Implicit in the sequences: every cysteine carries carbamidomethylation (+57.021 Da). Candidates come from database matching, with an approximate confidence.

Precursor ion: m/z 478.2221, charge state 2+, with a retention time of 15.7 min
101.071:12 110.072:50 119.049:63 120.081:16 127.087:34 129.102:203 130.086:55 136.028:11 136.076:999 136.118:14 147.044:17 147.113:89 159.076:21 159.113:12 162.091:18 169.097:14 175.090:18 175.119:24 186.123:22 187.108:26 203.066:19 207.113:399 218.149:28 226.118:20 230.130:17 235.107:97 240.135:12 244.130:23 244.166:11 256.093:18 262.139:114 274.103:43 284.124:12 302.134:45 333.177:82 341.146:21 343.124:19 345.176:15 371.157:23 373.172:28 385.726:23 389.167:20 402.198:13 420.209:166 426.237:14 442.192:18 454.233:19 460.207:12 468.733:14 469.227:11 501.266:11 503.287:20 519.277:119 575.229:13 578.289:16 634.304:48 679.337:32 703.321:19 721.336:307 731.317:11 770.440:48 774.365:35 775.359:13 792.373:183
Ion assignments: y1 (147.113), y2 (262.139), y3 (333.177), y4 (420.209), y5 (519.277), y6 (634.304), y7 (721.336), y8 (792.373), b2 (235.107), y1-H2O (129.102), y1-NH3 (130.086), y2-H2O (244.130), y4-H2O (402.198), y5-H2O (501.266), y7-H2O (703.321), y8-H2O (774.365), a2 (207.113), internal AS (159.076), internal VS-CO (159.113), internal VS-H2O (169.097), internal VS (187.108), internal SD (203.066), internal ASD-H2O (256.093), internal ASD (274.103), internal SDV-H2O (284.124), internal SDV (302.134), internal ASDV (373.172), internal SDVS (389.167), immonium Y (136.076)
Call: YASDVSADK (prob. 99%)
Error: +0.2 ppm; Matched intensity: 81%; Bonds covered: 8 of 8

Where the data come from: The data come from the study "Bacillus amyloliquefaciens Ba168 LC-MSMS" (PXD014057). The sample is from Bacillus amyloliquefaciens. Shotgun proteomic profiling of the secreted proteins of the biocontrol strain Bacillus amyloliquefaciens Ba168 to identify antimicrobial proteins active against apple blue mold (Penicillium expansum). A single culture supernatant protein sample was analysed; no comparative groups. The sample: strain: Ba168 (CGMCC 6462); material: culture supernatant proteins; medium: inorganic nitrogen medium (glucose, ammonium sulfate); time: 72 h; extract: ammonium sulfate precipitate, tryptic digest. Cleaved with trypsin. The measurements were made on Q Exactive.